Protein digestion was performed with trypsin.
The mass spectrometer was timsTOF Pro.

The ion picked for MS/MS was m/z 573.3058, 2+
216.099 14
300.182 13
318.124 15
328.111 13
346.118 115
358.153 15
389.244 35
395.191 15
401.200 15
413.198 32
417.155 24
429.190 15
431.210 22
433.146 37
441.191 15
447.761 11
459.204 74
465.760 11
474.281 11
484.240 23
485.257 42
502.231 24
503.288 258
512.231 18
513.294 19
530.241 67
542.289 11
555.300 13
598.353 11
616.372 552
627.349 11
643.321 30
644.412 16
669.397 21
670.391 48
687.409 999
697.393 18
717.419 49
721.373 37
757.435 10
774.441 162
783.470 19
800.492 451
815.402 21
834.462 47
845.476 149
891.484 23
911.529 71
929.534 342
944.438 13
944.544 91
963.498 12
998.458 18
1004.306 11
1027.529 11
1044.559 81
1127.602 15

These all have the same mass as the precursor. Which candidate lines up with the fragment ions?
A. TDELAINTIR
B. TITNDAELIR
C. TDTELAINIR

Candidate A: TDELAINTIR. The b and y ion matches total 11 for A, 1 for B and 3 for C.

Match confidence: firm, 99%
What each peak is: a3 (318.124), b3-H2O (328.111), b3 (346.118), y3 (389.244), a4 (431.210), b4-H2O (441.191), b4 (459.204), y4 (503.288), b5-H2O (512.231), b5 (530.241), y5 (616.372), b6 (643.321), y6-H2O (669.397), y6 (687.409), y7-NH3 (783.470), y7 (800.492), y8-H2O (911.529), y8 (929.534), y9-NH3 (1027.529), y9 (1044.559)